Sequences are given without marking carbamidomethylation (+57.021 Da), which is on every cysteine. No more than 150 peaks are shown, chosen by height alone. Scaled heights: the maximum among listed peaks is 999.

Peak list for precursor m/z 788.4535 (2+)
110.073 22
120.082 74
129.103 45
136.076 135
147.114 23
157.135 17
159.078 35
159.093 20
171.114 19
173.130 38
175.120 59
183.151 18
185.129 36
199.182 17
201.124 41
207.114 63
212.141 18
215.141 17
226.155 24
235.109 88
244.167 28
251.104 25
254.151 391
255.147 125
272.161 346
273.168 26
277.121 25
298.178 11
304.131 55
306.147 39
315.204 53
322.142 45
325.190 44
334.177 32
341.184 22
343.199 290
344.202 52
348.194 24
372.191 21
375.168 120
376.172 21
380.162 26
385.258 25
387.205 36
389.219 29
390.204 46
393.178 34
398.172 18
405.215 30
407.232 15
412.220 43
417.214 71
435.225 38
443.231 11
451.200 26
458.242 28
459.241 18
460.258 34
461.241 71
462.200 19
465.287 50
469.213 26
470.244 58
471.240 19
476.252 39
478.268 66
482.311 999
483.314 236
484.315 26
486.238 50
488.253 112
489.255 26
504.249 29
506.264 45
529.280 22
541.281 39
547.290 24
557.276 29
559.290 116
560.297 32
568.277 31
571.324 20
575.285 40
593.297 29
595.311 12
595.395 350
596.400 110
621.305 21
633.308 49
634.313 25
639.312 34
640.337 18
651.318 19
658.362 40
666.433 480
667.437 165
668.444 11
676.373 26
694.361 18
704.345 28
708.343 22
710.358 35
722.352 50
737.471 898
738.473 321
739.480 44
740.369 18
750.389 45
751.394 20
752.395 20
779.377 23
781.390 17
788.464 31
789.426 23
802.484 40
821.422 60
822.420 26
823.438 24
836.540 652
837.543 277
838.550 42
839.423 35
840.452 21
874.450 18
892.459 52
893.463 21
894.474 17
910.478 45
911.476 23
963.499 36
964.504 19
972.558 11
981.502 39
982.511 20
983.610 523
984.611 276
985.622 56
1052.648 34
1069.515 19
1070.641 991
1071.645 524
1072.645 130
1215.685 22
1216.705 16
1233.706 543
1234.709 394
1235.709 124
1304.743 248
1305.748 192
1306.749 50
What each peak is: 175.12 y1 +R | 385.26 y3 +LP | 482.31 y4 +P | 595.40 y5 +I | 666.43 y6 +A | 737.47 y7 +A | 836.54 y8 +V | 983.61 y9 +F | 1070.64 y10 +S | 1233.71 y11 +Y | 343.20 b3 +[Carbamyl]-SIV | 506.26 b4 +Y | 593.30 b5 +S | 740.37 b6 +F | 910.48 b8 +VA | 981.50 b9 +A | 1304.74 b12 +IPL | 255.15 y2-NH3 | 465.29 y4-NH3 | 1215.69 y11-H2O | 325.19 b3-H2O | 488.25 b4-H2O | 575.29 b5-H2O | 722.35 b6-H2O | 821.42 b7-H2O | 892.46 b8-H2O | 963.50 b9-H2O | 315.20 a3 | 478.27 a4 | 157.14 internal AI-CO | 171.11 internal VA | 185.13 internal AI | 207.11 internal SF-CO | 235.11 internal SF | 251.10 internal YS | 334.18 internal SFV | 380.16 internal YSF-H2O | 389.22 internal FVAA | 398.17 internal YSF | 405.22 internal SFVA | 120.08 immonium F | 136.08 immonium Y | 344.20 b3 iso1 | 483.31 y4 iso1 | 484.32 y4 iso2 | 489.26 b4-H2O iso1 | 596.40 y5 iso1 | 667.44 y6 iso1 | 668.44 y6 iso2 | 738.47 y7 iso1 | 739.48 y7 iso2 | 822.42 b7-H2O iso1 | 837.54 y8 iso1 | 838.55 y8 iso2 | 893.46 b8-H2O iso1 | 894.47 b8-H2O iso2 | 911.48 b8 iso1 | 964.50 b9-H2O iso1 | 982.51 b9 iso1 | 984.61 y9 iso1 | 985.62 y9 iso2 | 1071.65 y10 iso1 | 1072.65 y10 iso2 | 1234.71 y11 iso1 | 1235.71 y11 iso2 | 1305.75 b12 iso1 | 1306.75 b12 iso2
Peptide candidates:
1. [Carbamyl]-SIVYSFVAAIPLPR	0.99
Mods: carbamylation on the N-terminus; Formula: C75H118N18O19; Mass error: +6.6 ppm; Matched intensity: 77%; Protein match: NADP-dependent oxidoreductase domain-containing protein 1 (NOXRED1, Q6NXP6); Position in protein: 164-177; Taxon: Homo sapiens; Neutral mass: 1574.892 Da

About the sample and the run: In terms of species, the sample is from Homo sapiens. Fragmentation technique: HCD.